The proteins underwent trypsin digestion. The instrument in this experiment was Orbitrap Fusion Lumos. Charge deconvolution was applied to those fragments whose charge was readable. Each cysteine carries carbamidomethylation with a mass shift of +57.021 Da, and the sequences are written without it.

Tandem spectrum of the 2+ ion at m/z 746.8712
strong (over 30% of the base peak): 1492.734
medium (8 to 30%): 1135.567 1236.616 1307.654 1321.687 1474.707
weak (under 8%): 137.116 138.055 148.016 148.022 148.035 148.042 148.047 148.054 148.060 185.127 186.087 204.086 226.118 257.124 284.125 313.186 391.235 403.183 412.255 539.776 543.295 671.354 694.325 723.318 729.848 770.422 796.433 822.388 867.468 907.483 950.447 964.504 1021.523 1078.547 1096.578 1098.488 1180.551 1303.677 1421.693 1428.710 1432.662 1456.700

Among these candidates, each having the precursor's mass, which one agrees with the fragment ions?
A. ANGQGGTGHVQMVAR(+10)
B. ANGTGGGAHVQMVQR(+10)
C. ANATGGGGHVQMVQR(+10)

Chosen: C (ANATGGGGHVQMVQR(+10)). Matched ions (b and y): 5 for A, 14 for B and 21 for C.

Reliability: 99%
Interpreted peaks: 185.127 is y1, 186.087 is b2, 257.124 is b3, 313.186 is y2, 403.183 is b10-NH3++, 412.255 is y3, 539.776 is y10++, 543.295 is y4, 671.354 is y5, 723.318 is b9, 770.422 is y6, 822.388 is b10, 907.483 is y7, 950.447 is b11, 964.504 is y8, 1021.523 is y9, 1078.547 is y10, 1135.567 is y11, 1180.551 is b13, 1236.616 is y12, 1307.654 is y13, 1421.693 is y14, 1492.734 is precursor